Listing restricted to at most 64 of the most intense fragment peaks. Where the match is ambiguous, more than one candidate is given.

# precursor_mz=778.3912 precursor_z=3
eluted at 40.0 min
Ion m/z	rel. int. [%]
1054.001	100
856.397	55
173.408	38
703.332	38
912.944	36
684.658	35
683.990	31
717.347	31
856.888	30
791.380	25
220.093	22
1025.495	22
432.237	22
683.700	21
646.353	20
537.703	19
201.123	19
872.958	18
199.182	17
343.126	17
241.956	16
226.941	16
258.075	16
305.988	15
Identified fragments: a2 199.182, y14 2+ 717.347, y7 856.397, y17 2+ 912.944, y19 2+ 1025.495, y20 2+ 1054.001
Suggested sequence: LLGPQLMFAGGGHPTTAWYGMK (0.60)

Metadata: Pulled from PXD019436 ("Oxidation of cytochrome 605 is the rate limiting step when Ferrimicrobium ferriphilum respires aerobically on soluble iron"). The sample under study is from Ferrimicrobium acidiphilum DSM 19497. Experimental condition: strain: DSM 19497; material: cells. enzyme=trypsin. The spectra come from Orbitrap Fusion, and fragmentation was by HCD.